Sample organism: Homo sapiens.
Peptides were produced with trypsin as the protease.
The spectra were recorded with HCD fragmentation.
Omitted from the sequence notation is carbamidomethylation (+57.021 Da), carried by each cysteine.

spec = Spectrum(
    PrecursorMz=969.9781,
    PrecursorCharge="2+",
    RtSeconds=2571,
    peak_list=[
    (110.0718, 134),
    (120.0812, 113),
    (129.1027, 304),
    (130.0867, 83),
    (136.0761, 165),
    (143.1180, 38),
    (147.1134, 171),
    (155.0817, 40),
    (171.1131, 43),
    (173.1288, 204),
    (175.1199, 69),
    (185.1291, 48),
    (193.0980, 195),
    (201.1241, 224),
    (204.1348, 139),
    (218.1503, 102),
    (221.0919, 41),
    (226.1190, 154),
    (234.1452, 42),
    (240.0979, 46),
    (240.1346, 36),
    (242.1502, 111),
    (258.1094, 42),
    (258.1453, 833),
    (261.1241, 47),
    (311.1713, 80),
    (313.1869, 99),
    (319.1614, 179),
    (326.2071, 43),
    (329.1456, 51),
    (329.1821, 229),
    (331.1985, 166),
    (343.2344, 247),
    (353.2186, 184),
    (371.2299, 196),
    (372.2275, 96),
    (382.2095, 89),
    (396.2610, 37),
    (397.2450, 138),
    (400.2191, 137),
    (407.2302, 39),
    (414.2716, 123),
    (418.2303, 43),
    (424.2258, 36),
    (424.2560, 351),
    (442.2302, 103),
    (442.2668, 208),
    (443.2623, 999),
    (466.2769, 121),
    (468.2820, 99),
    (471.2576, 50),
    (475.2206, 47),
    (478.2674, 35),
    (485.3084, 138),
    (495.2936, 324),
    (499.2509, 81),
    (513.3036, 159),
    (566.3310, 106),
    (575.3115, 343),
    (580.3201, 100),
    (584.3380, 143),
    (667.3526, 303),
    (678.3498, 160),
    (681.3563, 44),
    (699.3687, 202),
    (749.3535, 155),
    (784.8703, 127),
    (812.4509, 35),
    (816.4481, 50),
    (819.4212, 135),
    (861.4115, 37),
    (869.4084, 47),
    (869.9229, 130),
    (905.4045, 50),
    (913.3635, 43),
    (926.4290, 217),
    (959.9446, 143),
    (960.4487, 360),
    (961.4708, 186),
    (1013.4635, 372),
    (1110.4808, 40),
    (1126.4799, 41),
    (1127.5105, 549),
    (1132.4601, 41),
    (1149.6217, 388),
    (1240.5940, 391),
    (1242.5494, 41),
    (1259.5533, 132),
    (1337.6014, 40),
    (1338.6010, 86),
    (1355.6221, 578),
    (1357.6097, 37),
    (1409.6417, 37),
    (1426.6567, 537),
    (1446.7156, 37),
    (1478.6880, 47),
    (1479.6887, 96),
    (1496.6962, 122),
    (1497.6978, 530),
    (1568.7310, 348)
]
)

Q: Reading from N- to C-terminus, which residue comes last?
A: K (lysine).

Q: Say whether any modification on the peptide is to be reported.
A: None.

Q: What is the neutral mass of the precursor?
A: In daltons, 1937.942, from (m/z − 1.00728) × 2.

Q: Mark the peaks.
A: 147.1134 is y1 +K; 218.1503 is y2 +A; 443.2623 is y4 +PQ; 580.3201 is y5 +H; 667.3526 is y6 +S; 869.4084 is y8 +SD; 926.4290 is y9 +G; 1013.4635 is y10 +S; 1127.5105 is y11 +N; 1240.5940 is y12 +L; 1355.6221 is y13 +D; 1426.6567 is y14 +A; 1497.6978 is y15 +A; 749.3535 is y15(2+); 1568.7310 is y16 +A; 784.8703 is y16(2+); 869.9229 is y18(2+) +GL; 201.1241 is b2 +SL; 258.1453 is b3 +G; 371.2299 is b4 +L; 442.2668 is b5 +A; 513.3036 is b6 +A; 584.3380 is b7 +A; 699.3687 is b8 +D; 812.4509 is b9 +L; 1496.6962 is b16; 861.4115 is b18(2+) +PQ; 129.1027 is y1-H2O; 130.0867 is y1-NH3; 329.1821 is y3-NH3; 1110.4808 is y11-NH3; 1337.6014 is y13-H2O; 1338.6010 is y13-NH3; 1409.6417 is y14-NH3; 240.1346 is b3-H2O; 353.2186 is b4-H2O; 424.2560 is b5-H2O; 495.2936 is b6-H2O; 566.3310 is b7-H2O; 681.3563 is b8-H2O; 1478.6880 is b16-H2O; 173.1288 is a2; 343.2344 is a4; 414.2716 is a5; 485.3084 is a6; 961.4708 is p-NH3(2+); 143.1180 is int LG-CO; 171.1131 is int LG; 185.1291 is int LA; 226.1190 is int PQ; 242.1502 is int GLA; 258.1094 is int AAD; 313.1869 is int GLAA; 329.1456 is int AAAD; 110.0718 is imm(H)

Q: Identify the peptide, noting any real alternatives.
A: SLGLAAADLNSGSDSHPQAK
Posterior probability: 99%
Runners-up: n/a

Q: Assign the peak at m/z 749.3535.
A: The m/z 749.3535 peak is y15(2+), meaning the last 15 residues (AADLNSGSDSHPQAK), charge 2+.

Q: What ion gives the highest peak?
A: The m/z 443.2623 peak is y4, meaning the last 4 residues (PQAK), charge 1+.

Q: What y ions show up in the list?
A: y1, y2, y4, y5, y6, y8, y9, y10, y11, y12, y13, y14, y15, y16 and y18.

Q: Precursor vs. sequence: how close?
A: Compared with the calculated m/z (969.9794), the error amounts to -1.4 ppm.